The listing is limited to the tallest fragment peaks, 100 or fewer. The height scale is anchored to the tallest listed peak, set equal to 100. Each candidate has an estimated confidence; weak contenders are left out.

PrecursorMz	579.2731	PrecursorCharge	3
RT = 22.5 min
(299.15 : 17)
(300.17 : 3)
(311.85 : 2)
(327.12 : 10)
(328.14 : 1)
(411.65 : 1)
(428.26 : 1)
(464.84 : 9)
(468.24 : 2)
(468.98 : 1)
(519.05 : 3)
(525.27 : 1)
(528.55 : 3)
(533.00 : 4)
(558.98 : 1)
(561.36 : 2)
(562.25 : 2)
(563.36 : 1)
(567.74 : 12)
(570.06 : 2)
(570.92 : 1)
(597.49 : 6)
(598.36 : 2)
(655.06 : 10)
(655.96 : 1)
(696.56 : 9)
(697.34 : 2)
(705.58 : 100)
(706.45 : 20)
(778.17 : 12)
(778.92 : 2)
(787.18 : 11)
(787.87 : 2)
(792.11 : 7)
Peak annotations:
- a2, 299.15
- y5++, 311.85
- b2, 327.12
- y9++, 533.00
- y10++, 597.49
- y11++, 655.06
- y12-H2O++, 696.56
- y12++, 705.58
- y13-H2O++ or y13-NH3++, 778.17
- y13++, 787.18
Best match: YYTDEELAEHPGRR 99%
Mods: none
Calculated mass: 1734.7962 Da
Stretches of unproven order: E6-E9, H10-R14

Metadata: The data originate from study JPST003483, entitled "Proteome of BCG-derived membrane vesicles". The sample was prepared from Mycobacterium tuberculosis variant bovis BCG. Experimental condition: strain: BCG; material: membrane vesicles; extract: SDS-PAGE in-gel tryptic digest. The peptides come from proteins digested with trypsin. Data acquired on LTQ Orbitrap Velos Pro. MS2 resolution: low (0.5 m/z tolerance).